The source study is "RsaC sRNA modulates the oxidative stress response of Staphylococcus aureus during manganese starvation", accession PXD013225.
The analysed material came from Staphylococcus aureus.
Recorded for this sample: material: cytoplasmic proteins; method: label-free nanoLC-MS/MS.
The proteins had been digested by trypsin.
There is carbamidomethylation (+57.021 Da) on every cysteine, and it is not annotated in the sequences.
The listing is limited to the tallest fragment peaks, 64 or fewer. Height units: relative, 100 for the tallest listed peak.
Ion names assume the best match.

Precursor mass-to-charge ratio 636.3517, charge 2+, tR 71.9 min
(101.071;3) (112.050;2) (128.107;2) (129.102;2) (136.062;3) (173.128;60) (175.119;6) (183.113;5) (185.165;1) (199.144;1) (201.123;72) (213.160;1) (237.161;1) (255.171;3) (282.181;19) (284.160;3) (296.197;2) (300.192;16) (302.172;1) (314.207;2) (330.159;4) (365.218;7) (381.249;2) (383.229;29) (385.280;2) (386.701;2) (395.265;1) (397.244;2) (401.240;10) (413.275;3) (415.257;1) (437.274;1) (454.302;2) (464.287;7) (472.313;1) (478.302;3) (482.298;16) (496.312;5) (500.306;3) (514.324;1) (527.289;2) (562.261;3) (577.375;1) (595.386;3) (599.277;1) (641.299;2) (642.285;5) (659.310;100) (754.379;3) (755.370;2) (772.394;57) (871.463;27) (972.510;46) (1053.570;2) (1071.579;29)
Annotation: a_2+ 173.128, y_1+ 175.119, b_2-H2O+ 183.113, int. VL-CO 185.165, int. VV 199.144, b_2+ 201.123, int. VL 213.160, b_3-H2O+ 282.181, int. TVL-H2O 296.197, b_3+ 300.192, int. TVL 314.207, y_6++ 330.159, b_4-H2O+ 383.229, y_7++ 386.701, int. VLPS 397.244, b_4+ 401.240, int. VTVL 413.275, a_5+ 472.313, b_5-H2O+ 482.298, b_5+ 500.306, y_10-H2O++ 527.289, y_5+ 562.261, b_6-H2O+ 595.386, y_6-H2O+ 641.299, y_6-NH3+ 642.285, y_6+ 659.310, y_7-H2O+ 754.379, y_7-NH3+ 755.370, y_7+ 772.394, y_8+ 871.463, y_9+ 972.510, y_10-H2O+ 1053.570, y_10+ 1071.579
Potential peptides: {"TVVTVLPSNGER": "99%"}
Modifications: none; Elemental formula: C54H94N16O19; Precursor error: +0.6 ppm; Explained intensity: 91%; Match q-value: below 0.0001; Source protein: Cysteine synthase (cysK, P63870); Position in protein: 288-299; Protein's organism: Staphylococcus aureus; Order not fixed by the main ion series: T1-V2, S8-E11